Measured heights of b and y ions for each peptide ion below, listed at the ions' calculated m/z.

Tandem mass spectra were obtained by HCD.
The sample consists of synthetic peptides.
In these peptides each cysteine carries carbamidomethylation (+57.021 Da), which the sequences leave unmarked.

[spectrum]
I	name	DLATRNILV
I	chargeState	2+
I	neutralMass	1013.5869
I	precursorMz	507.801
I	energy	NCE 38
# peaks
118.086 18.3 y1
229.118 35.8 b2
231.170 14.3 y2
300.155 4.9 b3
336.177 2.5 b6^2+
392.719 1.2 b7^2+
401.203 1.5 b4
458.297 1.5 y4
557.304 18.7 b5
614.398 4.9 y5
671.347 100.0 b6
715.446 21.4 y6
784.431 49.0 b7
786.483 62.7 y7
897.515 8.6 b8

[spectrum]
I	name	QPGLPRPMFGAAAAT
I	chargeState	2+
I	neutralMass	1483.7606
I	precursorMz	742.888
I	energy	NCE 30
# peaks
120.066 60.5 y1
191.103 87.8 y2
226.119 12.8 b2
262.140 9.9 y3
283.140 8.1 b3
333.177 5.8 y4
396.224 15.6 b4
512.773 10.8 b9^2+
541.284 3.5 b10^2+
576.803 8.4 b11^2+
612.321 24.7 b12^2+
630.332 8.3 y13^2+
647.840 23.8 b13^2+
649.378 5.7 b6
678.858 5.9 y14^2+
683.358 33.2 b14^2+
836.397 7.5 y9
1024.540 9.6 b9
1089.551 100.0 y11
1152.598 13.6 b11
1202.635 5.1 y12
1223.635 17.8 b12
1259.656 61.6 y13
1294.672 24.2 b13

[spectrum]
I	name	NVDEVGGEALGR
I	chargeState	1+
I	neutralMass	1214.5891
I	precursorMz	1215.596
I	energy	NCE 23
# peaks
175.119 4.0 y1
416.262 21.9 y4
758.416 25.8 y8
800.342 3.6 b8
887.458 100.0 y9
984.463 5.0 b10
1002.485 7.3 y10

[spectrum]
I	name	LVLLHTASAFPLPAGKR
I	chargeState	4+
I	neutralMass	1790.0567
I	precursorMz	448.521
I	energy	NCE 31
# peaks
175.119 9.1 y1
213.160 11.0 b2
264.666 28.4 y5^2+
360.235 5.0 y3
369.735 9.4 y7^2+
418.255 2.1 b8^2+
431.272 10.6 y4
443.269 4.2 y8^2+
451.586 2.5 y13^3+
453.774 4.1 b9^2+
526.975 2.1 y15^3+
527.308 5.0 b10^2+
528.325 100.0 y5
641.409 6.1 y6
676.875 2.5 y13^2+
738.462 15.3 y7
906.541 8.6 b9
1053.609 4.9 b10

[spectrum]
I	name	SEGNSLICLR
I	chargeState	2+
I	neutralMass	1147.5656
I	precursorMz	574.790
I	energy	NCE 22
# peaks
175.119 16.9 y1
217.082 86.3 b2
274.103 15.4 b3
288.203 12.4 y2
388.146 22.3 b4
438.242 2.4 y7^2+
448.234 86.3 y3
466.753 15.1 y8^2+
475.178 13.6 b5
531.274 6.4 y9^2+
561.318 96.1 y4
588.262 15.3 b6
674.402 48.1 y5
701.346 12.3 b7
761.434 46.9 y6
861.377 2.0 b8
875.477 16.1 y7
932.498 100.0 y8
974.461 4.3 b9

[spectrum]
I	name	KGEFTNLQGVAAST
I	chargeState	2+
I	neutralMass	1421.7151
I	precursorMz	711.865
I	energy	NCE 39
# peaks
120.066 41.1 y1
186.124 4.0 b2
207.098 61.4 y2
278.135 2.6 y3
315.166 10.9 b3
395.708 15.8 b7^2+
459.738 6.7 b8^2+
462.235 16.5 b4
488.248 45.4 b9^2+
563.282 14.0 b5
677.325 57.9 b6
790.409 46.0 b7
918.468 24.2 b8
975.489 100.0 b9
1074.558 18.3 b10
1145.595 8.4 b11
1216.632 1.9 b12

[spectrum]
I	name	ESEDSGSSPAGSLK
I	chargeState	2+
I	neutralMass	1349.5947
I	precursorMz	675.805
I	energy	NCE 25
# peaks
147.113 13.5 y1
217.082 18.9 b2
260.197 14.0 y2
346.124 9.0 b3
347.229 7.1 y3
404.250 19.7 y4
445.733 2.1 y10^2+
461.151 11.1 b4
475.287 5.2 y5
503.246 3.7 y11^2+
548.183 10.5 b5
567.767 13.2 y12^2+
572.340 85.8 y6
605.205 6.1 b6
611.283 11.9 y13^2+
659.372 69.5 y7
692.237 5.6 b7
746.404 47.4 y8
779.269 4.7 b8
803.426 100.0 y9
890.458 66.7 y10
1005.485 54.8 y11
1091.412 2.9 b12
1134.527 19.3 y12

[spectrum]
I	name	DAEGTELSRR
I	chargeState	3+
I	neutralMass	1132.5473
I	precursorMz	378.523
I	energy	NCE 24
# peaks
175.119 2.6 y1
187.071 14.3 b2
209.630 0.4 y3^2+
266.172 3.7 y4^2+
316.114 1.8 b3
330.693 2.2 y5^2+
381.217 4.2 y6^2+
409.728 69.3 y7^2+
474.249 100.0 y8^2+
509.767 9.4 y9^2+